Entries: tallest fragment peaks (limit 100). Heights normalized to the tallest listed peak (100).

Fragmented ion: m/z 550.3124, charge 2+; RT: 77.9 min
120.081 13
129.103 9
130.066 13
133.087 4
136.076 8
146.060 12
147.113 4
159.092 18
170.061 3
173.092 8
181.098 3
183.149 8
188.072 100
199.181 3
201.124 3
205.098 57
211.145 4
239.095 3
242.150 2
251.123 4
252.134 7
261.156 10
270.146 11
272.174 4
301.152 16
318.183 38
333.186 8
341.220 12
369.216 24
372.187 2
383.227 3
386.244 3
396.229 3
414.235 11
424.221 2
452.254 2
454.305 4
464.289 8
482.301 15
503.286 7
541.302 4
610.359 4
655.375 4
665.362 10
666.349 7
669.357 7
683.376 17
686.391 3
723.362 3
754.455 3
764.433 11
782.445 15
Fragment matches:
mz,ion
205.098,y1 +W
318.183,y2 +L
686.391,y6
173.092,b2 +TA
301.152,b3 +Q
414.235,b4 +L
683.376,b7 +PTA
782.445,b8 +V
396.229,b4-H2O
665.362,b7-H2O
666.349,b7-NH3
764.433,b8-H2O
386.244,a4
754.455,a8
252.134,internal-PTA-H2O
270.146,internal-PTA
369.216,internal-PTAV
482.301,internal-PTAVL
159.092,immonium W
Peptide candidates:
  TAQLPTAVLW [very high, 99%]
Calculated monoisotopic mass: 1098.6073 Da
Matched intensity: 50%
Cleavages seen: 6 of 9
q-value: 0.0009
Neutral mass: 1098.610 Da

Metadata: Sample origin: Mus musculus. The sample: strain: Neuro2A; material: cells; genotype: BioID-EML1 T243A mutant; treatment: biotin; dose: 0.05 mM; extract: streptavidin pull-down of biotinylated proteins. The proteins were cleaved with trypsin. Instrument: Q Exactive, HCD.